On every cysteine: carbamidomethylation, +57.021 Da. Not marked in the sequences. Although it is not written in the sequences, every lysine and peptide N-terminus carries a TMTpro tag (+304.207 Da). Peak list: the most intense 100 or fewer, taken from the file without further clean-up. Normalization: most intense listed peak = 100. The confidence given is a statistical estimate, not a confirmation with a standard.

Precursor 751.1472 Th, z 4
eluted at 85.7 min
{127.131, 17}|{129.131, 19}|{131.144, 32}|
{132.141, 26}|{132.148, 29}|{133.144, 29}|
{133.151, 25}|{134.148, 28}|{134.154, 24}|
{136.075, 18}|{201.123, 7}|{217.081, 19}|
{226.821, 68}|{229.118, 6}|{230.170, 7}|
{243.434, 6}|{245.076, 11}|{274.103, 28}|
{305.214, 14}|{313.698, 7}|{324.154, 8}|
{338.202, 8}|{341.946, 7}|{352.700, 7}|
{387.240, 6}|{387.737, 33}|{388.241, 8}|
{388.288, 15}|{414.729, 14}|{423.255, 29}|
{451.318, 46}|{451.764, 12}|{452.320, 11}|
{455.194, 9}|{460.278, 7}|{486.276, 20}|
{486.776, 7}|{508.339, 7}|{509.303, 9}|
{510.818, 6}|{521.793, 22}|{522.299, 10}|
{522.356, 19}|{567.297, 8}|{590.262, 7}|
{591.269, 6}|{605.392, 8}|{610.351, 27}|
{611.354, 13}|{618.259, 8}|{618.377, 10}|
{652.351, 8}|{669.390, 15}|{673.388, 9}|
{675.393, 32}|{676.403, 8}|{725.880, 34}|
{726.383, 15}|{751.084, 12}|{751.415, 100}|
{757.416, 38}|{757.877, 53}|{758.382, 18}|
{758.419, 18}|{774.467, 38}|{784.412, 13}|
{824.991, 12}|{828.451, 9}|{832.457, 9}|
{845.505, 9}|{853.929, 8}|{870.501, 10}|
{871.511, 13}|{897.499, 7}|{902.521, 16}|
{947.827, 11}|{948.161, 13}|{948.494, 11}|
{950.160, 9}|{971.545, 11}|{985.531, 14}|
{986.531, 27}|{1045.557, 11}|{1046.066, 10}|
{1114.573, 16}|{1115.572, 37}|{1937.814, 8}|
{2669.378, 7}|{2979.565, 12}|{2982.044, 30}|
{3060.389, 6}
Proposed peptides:
1. ELAGVAGCAVAIAPPEMYIDM[Oxidation]AK (99%)
Chemical formula: C120[13C]14H219N27[15N]4O39S3; Theoretical neutral mass: 3000.5620 Da; Share of listed intensity explained: 43%; Bonds covered: 11 of 22; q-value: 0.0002; Observed mass: 3000.560 Da
Labelled peaks:
* 757.877 = y10++
* 451.318 = y1
* 774.467 = b5
* 1115.572 = b9-H2O
* 725.880 = y10-CH4SO++
* 675.393 = b4
* 131.144 = tag reporter
* 132.148 = tag reporter
* 133.144 = tag reporter
* 134.148 = tag reporter
* 132.141 = tag reporter
* 133.151 = tag reporter
* 134.154 = tag reporter
* 129.131 = tag reporter
* 522.356 = y2
* 136.075 = immonium Y
* 758.382 = y10++ iso1
* 127.131 = tag reporter
* 902.521 = b7
* 669.390 = y3
* 726.383 = y10-CH4SO++ iso1
* 305.214 = cleaved tag
* 784.412 = y4
* 452.320 = y1 iso1
* 618.377 = b3
* 455.194 = internal PPEM
* 845.505 = b6
* 618.259 = internal PPEMY
* 605.392 = y3-CH4SO
* 324.154 = internal PPE
* 897.499 = y5

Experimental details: Digest: trypsin. For these measurements the instrument was Orbitrap Fusion Lumos.